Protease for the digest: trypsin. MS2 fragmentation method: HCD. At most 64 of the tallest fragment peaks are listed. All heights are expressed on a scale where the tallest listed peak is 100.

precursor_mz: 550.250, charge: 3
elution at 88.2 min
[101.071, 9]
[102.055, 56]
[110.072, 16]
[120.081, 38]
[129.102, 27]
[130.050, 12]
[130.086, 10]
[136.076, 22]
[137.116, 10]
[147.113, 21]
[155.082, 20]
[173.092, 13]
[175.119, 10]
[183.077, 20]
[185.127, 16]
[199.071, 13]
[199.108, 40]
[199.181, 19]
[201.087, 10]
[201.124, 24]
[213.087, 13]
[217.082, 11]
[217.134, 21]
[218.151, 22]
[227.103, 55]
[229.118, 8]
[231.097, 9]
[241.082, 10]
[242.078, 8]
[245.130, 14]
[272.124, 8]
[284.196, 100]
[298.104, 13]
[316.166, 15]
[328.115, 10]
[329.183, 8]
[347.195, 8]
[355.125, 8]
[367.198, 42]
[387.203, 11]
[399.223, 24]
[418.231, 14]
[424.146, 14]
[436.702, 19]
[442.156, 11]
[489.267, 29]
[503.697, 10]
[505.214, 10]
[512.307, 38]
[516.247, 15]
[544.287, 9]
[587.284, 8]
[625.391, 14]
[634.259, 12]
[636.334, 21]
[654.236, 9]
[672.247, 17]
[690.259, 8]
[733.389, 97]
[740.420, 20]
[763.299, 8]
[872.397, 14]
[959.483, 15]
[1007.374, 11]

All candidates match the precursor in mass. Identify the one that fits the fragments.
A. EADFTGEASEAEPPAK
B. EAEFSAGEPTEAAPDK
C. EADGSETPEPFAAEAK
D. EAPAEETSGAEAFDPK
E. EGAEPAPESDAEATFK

Best fit: C

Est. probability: 0.99
Annotated peaks: [(102.055, "a1"), (120.081, "imm(F)"), (129.102, "y1-H2O"), (130.086, "y1-NH3"), (147.113, "y1"), (173.092, "a2"), (183.077, "b2-H2O"), (199.071, "internal SE-H2O"), (199.108, "internal TP"), (201.087, "b2"), (201.124, "y2-NH3"), (213.087, "internal ET-H2O"), (217.082, "internal SE"), (217.134, "internal PF-CO"), (218.151, "y2"), (227.103, "internal PE"), (231.097, "internal ET"), (245.130, "internal PF"), (272.124, "internal AAE"), (298.104, "b3-H2O"), (316.166, "internal PFA"), (329.183, "y3-H2O"), (347.195, "y3"), (355.125, "b4-H2O"), (367.198, "y7++"), (387.203, "internal PFAA"), (418.231, "y4"), (442.156, "b5-H2O"), (489.267, "y5"), (516.247, "internal PFAAE"), (587.284, "internal PFAAEA"), (636.334, "y6"), (672.247, "b7-H2O"), (690.259, "b7"), (733.389, "y7"), (959.483, "y9")]